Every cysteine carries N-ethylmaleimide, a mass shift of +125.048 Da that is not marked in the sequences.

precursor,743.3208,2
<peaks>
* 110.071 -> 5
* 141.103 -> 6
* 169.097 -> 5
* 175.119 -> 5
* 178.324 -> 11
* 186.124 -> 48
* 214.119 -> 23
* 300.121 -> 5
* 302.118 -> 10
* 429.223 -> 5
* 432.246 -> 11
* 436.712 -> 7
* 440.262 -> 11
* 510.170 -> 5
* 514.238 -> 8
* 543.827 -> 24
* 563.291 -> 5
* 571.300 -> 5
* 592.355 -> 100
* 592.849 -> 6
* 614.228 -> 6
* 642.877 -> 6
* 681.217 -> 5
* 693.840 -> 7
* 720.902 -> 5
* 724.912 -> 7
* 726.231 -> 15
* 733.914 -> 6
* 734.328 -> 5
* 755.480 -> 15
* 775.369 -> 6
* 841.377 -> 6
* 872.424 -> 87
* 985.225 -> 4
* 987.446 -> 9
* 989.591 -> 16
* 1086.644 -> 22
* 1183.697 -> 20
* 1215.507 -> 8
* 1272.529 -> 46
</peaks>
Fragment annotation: 432.246 y4 | 563.291 y5 +M | 775.369 y7 +PD | 872.424 y8 +P | 436.712 y8 2+ | 987.446 y9 +D | 1215.507 y10 +C | 1272.529 y11 +G | 214.119 b2 +NV | 614.228 b5 +GCD | 186.124 a2 | 734.328 p-H2O 2+
Candidates, best first:
1. NVGCDPPDMPTSK, 0.99
Molecular formula: C61H96N16O23S2 | Matched intensity: 43% | Cleavages seen: 7 of 12 | Protein's organism: Rhodotorula toruloides | Neutral mass: 1484.627 Da

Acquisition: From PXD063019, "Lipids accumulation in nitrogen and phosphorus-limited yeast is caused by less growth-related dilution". Species listed for the study: Yarrowia lipolytica and Rhodotorula toruloides. Digestion protease: trypsin. Fragmentation technique: HCD.